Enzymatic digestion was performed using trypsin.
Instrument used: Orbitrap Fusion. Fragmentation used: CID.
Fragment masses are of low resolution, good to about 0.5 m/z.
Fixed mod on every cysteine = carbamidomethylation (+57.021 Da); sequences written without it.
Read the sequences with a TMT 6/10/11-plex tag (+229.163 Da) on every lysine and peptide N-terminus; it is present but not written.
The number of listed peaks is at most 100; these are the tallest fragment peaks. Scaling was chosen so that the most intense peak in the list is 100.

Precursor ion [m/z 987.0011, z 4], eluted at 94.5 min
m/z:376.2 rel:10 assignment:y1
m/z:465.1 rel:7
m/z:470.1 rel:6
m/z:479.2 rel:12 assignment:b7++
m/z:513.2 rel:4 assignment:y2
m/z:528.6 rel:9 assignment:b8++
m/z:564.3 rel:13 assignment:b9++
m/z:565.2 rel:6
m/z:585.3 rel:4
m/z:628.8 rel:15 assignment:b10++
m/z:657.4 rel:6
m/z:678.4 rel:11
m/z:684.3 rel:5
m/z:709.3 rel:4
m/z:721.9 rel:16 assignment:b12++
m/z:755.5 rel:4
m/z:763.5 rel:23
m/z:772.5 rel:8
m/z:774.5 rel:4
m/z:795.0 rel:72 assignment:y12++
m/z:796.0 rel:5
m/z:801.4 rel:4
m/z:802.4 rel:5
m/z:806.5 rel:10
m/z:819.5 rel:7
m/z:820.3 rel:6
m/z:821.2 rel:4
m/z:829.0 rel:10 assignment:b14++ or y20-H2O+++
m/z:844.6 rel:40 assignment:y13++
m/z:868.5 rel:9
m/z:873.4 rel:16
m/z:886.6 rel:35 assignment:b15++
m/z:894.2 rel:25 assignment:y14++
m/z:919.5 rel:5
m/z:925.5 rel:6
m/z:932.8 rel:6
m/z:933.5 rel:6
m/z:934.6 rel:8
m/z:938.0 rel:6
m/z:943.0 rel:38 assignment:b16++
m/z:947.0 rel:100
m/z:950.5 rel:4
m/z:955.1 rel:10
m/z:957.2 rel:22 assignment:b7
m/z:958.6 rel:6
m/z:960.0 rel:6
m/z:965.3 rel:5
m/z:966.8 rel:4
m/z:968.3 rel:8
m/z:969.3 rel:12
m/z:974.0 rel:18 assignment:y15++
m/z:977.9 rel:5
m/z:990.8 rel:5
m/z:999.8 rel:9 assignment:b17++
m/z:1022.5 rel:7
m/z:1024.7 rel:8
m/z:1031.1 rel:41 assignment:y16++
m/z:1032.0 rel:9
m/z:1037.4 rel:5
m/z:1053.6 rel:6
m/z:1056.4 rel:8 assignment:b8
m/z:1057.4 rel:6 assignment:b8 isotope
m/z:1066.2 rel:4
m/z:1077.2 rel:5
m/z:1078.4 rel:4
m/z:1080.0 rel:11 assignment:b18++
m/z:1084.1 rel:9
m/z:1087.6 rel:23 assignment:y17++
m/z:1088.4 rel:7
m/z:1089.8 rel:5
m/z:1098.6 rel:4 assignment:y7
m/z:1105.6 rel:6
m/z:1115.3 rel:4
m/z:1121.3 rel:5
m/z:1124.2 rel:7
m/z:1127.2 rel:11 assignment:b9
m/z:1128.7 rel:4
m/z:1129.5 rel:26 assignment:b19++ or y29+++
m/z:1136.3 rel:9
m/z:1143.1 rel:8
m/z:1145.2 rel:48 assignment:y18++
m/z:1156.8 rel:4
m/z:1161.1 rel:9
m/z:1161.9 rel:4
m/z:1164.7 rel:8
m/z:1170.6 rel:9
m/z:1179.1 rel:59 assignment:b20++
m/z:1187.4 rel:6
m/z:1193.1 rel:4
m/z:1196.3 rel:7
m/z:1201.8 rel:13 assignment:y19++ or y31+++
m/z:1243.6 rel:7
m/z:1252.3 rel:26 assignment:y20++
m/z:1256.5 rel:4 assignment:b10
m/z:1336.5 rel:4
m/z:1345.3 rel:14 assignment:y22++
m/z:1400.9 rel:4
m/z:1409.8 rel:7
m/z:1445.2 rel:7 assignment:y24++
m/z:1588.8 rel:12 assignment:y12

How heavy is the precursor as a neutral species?
Mass (neutral) 3943.975 Da, computed as (m/z − 1.00728) × 4.

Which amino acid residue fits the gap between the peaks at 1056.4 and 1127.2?
The spacing comes out at 70.8. That corresponds to alanine (A), residue mass 71.0.

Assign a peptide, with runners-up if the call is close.
#1 IESSSSHVAEGETLDLNCVVPGQAHAQVTWHK (confidence 0.99)